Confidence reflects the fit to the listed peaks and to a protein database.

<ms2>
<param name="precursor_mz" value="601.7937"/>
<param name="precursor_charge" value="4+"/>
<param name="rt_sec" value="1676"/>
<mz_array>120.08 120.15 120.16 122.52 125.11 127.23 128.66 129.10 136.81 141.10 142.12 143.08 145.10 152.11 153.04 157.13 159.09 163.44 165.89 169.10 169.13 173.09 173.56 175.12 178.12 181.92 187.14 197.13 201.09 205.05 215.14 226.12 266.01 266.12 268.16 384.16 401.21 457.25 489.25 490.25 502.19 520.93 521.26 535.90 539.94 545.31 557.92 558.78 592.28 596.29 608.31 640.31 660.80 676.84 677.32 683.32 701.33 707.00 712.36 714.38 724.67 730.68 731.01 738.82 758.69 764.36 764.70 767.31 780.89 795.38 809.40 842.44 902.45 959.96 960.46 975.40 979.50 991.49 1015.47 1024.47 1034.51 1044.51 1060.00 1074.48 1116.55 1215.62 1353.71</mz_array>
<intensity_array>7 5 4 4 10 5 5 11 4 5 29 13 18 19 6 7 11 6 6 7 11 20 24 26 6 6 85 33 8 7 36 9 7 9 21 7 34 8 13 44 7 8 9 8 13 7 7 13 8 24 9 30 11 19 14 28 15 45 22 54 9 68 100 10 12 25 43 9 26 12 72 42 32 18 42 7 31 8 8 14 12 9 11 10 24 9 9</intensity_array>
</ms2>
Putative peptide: LTAAEDWGHAHVHHQLAEPER
Chance of being right: 99%
Close rivals: n/a
PTMs: none
Molecular formula: C105H154N34O32
Error: -0.5 ppm
Explained intensity: 73%
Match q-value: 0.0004
Explained peaks:
m/z 143.08: internal-AA
m/z 145.10: internal-TA-CO
m/z 159.09: imm. W
m/z 173.09: internal-TA
m/z 175.12: y1
m/z 187.14: a2
m/z 197.13: b2-H2O
m/z 201.09: internal-AE
m/z 215.14: b2
m/z 266.12: internal-HQ
m/z 268.16: b3-H2O
m/z 401.21: y3
m/z 490.25: y8++
m/z 502.19: internal-AEDW
m/z 520.93: y13+++
m/z 521.26: y13+++ isotope
m/z 539.94: y14+++
m/z 558.78: y9++
m/z 608.31: y10++
m/z 640.31: y16+++
m/z 676.84: y11++
m/z 683.32: y17+++
m/z 707.00: y18+++
m/z 712.36: y12++
m/z 714.38: y6
m/z 730.68: y19+++
m/z 731.01: y19+++ isotope
m/z 764.36: y20+++
m/z 764.70: y20+++ isotope
m/z 780.89: y13++
m/z 809.40: y14++
m/z 842.44: y7
m/z 902.45: b16++
m/z 959.96: y16++
m/z 960.46: y16++ isotope
m/z 979.50: y8
m/z 1015.47: y17-H2O++
m/z 1024.47: y17++
m/z 1060.00: y18++
m/z 1116.55: y9
m/z 1215.62: y10

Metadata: Enzyme: trypsin. Acquired on Orbitrap Fusion.